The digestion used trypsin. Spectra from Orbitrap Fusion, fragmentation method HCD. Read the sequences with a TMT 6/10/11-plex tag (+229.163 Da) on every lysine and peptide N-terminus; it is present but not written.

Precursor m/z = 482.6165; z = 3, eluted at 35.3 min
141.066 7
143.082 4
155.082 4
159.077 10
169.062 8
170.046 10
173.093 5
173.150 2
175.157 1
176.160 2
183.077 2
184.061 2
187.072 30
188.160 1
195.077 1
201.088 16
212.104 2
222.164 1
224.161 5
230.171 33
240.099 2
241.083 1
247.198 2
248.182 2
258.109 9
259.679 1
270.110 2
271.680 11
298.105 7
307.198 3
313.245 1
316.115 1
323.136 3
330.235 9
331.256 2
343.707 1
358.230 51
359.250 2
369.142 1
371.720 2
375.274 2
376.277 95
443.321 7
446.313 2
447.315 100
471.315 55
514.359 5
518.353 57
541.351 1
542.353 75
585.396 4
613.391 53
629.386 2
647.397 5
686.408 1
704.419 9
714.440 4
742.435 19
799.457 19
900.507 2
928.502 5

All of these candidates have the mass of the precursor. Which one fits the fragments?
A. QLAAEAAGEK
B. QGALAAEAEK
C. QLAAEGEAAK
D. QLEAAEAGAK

C; QLAAEGEAAK. Matches (b and y ions) = 7 for A, 2 for B, 14 for C and 7 for D.

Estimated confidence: 0.99
Peak assignments:
376.277 → y1
447.315 → y2
224.161 → y2^2+
518.353 → y3
259.679 → y3^2+
647.397 → y4
704.419 → y5
358.230 → b1
471.315 → b2
542.353 → b3
613.391 → b4
742.435 → b5
799.457 → b6
928.502 → b7
359.250 → y1-17
629.386 → y4-18
686.408 → y5-18
343.707 → y5-18^2+
330.235 → a1
443.321 → a2
514.359 → a3
585.396 → a4
714.440 → a5
900.507 → a7
143.082 → AA internal
159.077 → EG-28 internal
169.062 → EG-18 internal
173.093 → AE-28 internal
183.077 → AE-18 internal
187.072 → EG internal
201.088 → AE internal
240.099 → AEG-18 internal
258.109 → AEG internal
298.105 → EGE-18 internal
316.115 → EGE internal
230.171 → tag ion